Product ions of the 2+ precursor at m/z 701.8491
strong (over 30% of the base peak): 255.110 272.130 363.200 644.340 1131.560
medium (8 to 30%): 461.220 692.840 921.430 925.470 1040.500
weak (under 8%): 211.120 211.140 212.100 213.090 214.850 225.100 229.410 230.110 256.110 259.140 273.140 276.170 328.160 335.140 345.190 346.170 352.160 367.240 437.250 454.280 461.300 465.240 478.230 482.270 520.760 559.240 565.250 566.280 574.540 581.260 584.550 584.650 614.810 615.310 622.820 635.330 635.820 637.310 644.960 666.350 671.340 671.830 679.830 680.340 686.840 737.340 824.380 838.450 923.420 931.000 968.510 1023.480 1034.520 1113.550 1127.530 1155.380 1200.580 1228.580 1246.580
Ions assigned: 276.170 -> y2; 363.200 -> y3; 478.230 -> y4; 565.250 -> y5; 737.340 -> y7; 824.380 -> y8; 921.430 -> y9; 461.220 -> y9²⁺; 1034.520 -> y10; 1131.560 -> y11; 566.280 -> y11²⁺; 644.340 -> y12²⁺; 272.130 -> b2; 482.270 -> b4; 666.350 -> b6; 838.450 -> b8; 925.470 -> b9; 1040.500 -> b10; 520.760 -> b10²⁺; 1127.530 -> b11; 1228.580 -> b12; 259.140 -> y2-NH3; 345.190 -> y3-H2O; 346.170 -> y3-NH3; 1113.550 -> y11-H2O; 635.330 -> y12-H2O²⁺; 635.820 -> y12-NH3²⁺; 255.110 -> b2-NH3; 352.160 -> b3-NH3; 465.240 -> b4-NH3; 1023.480 -> b10-NH3; 454.280 -> a4; 1200.580 -> a12; 692.840 -> parent-H2O²⁺
Match: DRPLPSTASDSTR
Estimated probability: 99%
Not ruled out: n/a
Formula: C56H95N19O23; Theoretical neutral mass: 1401.6848 Da; Share of listed intensity explained: 85%; Cleavages seen: 11 of 12; Specificity: one end was not made by the enzyme; Stretches of unproven order: T7-A8

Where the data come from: Sample source (organism): Rattus norvegicus. Primary rat hepatocyte proteins digested and analysed by LC-MS/MS on a Q Exactive HF-X to identify 3-OH-NBP-modified Cys, Lys and Ser sites. The protease here was trypsin. Data were collected on Q Exactive HF-X.